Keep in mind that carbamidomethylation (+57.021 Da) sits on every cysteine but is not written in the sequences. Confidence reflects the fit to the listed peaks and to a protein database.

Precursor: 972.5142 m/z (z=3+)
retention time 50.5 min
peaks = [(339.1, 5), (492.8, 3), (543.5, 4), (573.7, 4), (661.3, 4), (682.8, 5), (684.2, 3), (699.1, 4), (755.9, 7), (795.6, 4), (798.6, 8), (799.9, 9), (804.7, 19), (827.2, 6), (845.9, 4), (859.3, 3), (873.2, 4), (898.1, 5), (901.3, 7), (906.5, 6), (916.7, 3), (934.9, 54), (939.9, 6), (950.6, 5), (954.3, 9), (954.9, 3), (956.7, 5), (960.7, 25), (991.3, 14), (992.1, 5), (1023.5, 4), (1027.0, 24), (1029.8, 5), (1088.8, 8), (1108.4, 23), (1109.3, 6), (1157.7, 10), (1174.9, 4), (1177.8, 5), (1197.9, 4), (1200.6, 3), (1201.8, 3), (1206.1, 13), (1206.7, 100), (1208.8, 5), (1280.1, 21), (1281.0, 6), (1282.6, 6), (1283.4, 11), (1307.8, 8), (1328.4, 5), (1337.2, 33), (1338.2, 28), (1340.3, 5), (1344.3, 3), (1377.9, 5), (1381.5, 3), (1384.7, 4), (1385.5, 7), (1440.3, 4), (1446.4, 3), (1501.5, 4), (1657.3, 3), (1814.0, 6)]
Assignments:
1206.7 y23++
934.9 b8
1206.1 b11 +LGT
954.9 y9-H2O
682.8 b6-H2O
845.9 b7-H2O
1029.8 b9-H2O
Putative peptide: QLDFPVYALGTEANPVDIAKQAVEQAK (very high)
Calculated mass: 2914.5076 Da
Precursor error: +4.5 ppm
Bond coverage: 3 of 26
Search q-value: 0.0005
Protein match: Signal recognition particle protein (ffh, A0A2T5IAF9)
Position in protein: 155-181
Residues the ladder does not order: Q1-F4, P5-A8, L9-T11, E12-K27

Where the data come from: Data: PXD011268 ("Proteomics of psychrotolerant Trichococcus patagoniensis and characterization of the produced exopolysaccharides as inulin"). Sample: Trichococcus patagoniensis. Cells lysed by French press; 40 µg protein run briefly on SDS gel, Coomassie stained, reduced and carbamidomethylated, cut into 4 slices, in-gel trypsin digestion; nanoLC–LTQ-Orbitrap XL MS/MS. Conditions of this sample: strain: DSM 18806T; material: cells; treatment: growth at 0 °C; extract: French press lysate, in-gel tryptic digest; fraction: gel slice c. Digestion protease: trypsin. Peptides were fragmented with CID. Fragment m/z values are accurate only to about 0.5.